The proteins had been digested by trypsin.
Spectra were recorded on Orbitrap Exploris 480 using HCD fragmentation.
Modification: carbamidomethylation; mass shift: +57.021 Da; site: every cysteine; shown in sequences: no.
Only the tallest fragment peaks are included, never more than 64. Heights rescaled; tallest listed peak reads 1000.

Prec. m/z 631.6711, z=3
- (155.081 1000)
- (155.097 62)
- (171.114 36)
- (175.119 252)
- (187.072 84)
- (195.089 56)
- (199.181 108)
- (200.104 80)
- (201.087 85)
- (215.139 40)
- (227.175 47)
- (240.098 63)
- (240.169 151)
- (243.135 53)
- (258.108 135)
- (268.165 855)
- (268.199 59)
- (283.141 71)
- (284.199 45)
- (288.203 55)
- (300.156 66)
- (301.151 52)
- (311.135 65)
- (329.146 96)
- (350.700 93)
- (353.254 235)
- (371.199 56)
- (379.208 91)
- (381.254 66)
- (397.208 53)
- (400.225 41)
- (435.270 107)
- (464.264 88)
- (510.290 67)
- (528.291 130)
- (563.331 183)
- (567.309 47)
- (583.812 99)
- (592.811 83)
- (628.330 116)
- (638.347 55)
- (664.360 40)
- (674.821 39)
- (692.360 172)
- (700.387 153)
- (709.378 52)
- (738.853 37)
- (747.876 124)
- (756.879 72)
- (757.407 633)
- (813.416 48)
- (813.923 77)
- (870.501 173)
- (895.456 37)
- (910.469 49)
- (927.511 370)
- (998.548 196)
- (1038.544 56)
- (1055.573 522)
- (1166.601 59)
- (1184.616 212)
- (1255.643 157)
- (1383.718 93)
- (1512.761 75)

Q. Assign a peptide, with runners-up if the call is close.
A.
1) PGLIEGAAEGAGLGHQFLR (99%)

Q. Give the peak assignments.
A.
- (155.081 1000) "b2+"
- (155.097 62) "unknown"
- (171.114 36) "int(GL)"
- (175.119 252) "y1+"
- (187.072 84) "int(EG)"
- (195.089 56) "int(GH)"
- (199.181 108) "int(LI-CO)"
- (200.104 80) "int(GAA)"
- (201.087 85) "int(AE)"
- (215.139 40) "int(IE-CO)"
- (227.175 47) "int(LI)"
- (240.098 63) "int(EGA-H2O)"
- (240.169 151) "a3+"
- (243.135 53) "int(IE)"
- (258.108 135) "int(EGA)"
- (268.165 855) "b3+"
- (268.199 59) "unknown"
- (283.141 71) "unknown"
- (284.199 45) "int(GLI)"
- (288.203 55) "y2+"
- (300.156 66) "int(IEG)"
- (301.151 52) "unknown"
- (311.135 65) "unknown"
- (329.146 96) "int(EGAA)"
- (350.700 93) "y5++"
- (353.254 235) "a4+"
- (371.199 56) "unknown"
- (379.208 91) "y6++"
- (381.254 66) "b4+"
- (397.208 53) "unknown"
- (400.225 41) "unknown"
- (435.270 107) "y3+"
- (464.264 88) "y8++"
- (510.290 67) "b5+"
- (528.291 130) "y10++"
- (563.331 183) "y4+"
- (567.309 47) "b6+"
- (583.812 99) "y11-H2O++"
- (592.811 83) "y11++"
- (628.330 116) "y12++"
- (638.347 55) "b7+"
- (664.360 40) "unknown"
- (674.821 39) "unknown"
- (692.360 172) "y14++"
- (700.387 153) "y5+"
- (709.378 52) "b8+"
- (738.853 37) "unknown"
- (747.876 124) "y15-H2O++"
- (756.879 72) "y15++"
- (757.407 633) "y6+"
- (813.416 48) "y16++"
- (813.923 77) "y16++ M+1"
- (870.501 173) "y7+"
- (895.456 37) "b10+"
- (910.469 49) "unknown"
- (927.511 370) "y8+"
- (998.548 196) "y9+"
- (1038.544 56) "y10-NH3+"
- (1055.573 522) "y10+"
- (1166.601 59) "y11-H2O+"
- (1184.616 212) "y11+"
- (1255.643 157) "y12+"
- (1383.718 93) "y14+"
- (1512.761 75) "y15+"

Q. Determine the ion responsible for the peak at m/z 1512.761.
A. The identity of the m/z 1512.761 peak is y15+: the last 15 residues (EGAAEGAGLGHQFLR), charge 1+.